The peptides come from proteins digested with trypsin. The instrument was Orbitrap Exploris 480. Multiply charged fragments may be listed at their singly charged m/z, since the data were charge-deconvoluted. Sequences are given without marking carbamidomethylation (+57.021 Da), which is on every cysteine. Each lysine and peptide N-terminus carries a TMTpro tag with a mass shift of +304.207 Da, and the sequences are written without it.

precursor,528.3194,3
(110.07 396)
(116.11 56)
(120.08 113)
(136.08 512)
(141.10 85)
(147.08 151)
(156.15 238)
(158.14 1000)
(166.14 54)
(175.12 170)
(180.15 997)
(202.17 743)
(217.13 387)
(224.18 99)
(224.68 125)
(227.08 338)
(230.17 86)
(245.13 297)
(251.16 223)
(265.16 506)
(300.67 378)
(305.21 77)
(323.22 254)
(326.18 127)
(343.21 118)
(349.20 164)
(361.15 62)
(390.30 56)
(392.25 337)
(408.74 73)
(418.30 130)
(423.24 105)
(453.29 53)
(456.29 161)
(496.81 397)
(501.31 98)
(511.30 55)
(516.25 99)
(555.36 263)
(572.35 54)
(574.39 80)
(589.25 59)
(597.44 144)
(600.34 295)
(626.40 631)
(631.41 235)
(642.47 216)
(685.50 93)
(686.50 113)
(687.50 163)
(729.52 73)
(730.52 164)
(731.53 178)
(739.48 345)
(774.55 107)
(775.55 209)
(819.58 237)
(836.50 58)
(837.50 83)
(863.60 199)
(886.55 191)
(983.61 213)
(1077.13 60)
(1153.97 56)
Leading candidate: SHAPFIAVIPAR [very strong]
Modifications: only the fixed ones
Chemical formula: C68[13C]7H120N18[15N]2O17
Theoretical neutral mass: 1581.9316 Da
Mass error: +3.0 ppm
Share of listed intensity explained: 34%
Bonds covered: 10 of 11
Order not fixed by the main ion series: P10-A11
Explained peaks:
(110.07 396) imm H
(116.11 56) ?
(120.08 113) imm F
(136.08 512) ?
(141.10 85) ?
(147.08 151) ?
(156.15 238) ?
(158.14 1000) ?
(166.14 54) ?
(175.12 170) y1
(180.15 997) ?
(202.17 743) ?
(217.13 387) ?
(224.18 99) ?
(224.68 125) ?
(227.08 338) ?
(230.17 86) ?
(245.13 297) ?
(251.16 223) ?
(265.16 506) b2++
(300.67 378) b3++
(305.21 77) tag ion
(323.22 254) ?
(326.18 127) y3-NH3
(343.21 118) y3
(349.20 164) b4++
(361.15 62) ?
(390.30 56) ?
(392.25 337) b1
(408.74 73) ?
(418.30 130) ?
(423.24 105) ?
(453.29 53) ?
(456.29 161) y4
(496.81 397) ?
(501.31 98) a2
(511.30 55) b2-H2O
(516.25 99) ?
(555.36 263) y5
(572.35 54) a3
(574.39 80) ?
(589.25 59) ?
(597.44 144) ?
(600.34 295) b3
(626.40 631) y6
(631.41 235) ?
(642.47 216) ?
(685.50 93) ?
(686.50 113) ?
(687.50 163) ?
(729.52 73) ?
(730.52 164) ?
(731.53 178) ?
(739.48 345) y7
(774.55 107) ?
(775.55 209) ?
(819.58 237) ?
(836.50 58) ?
(837.50 83) ?
(863.60 199) ?
(886.55 191) y8
(983.61 213) y9
(1077.13 60) ?
(1153.97 56) ?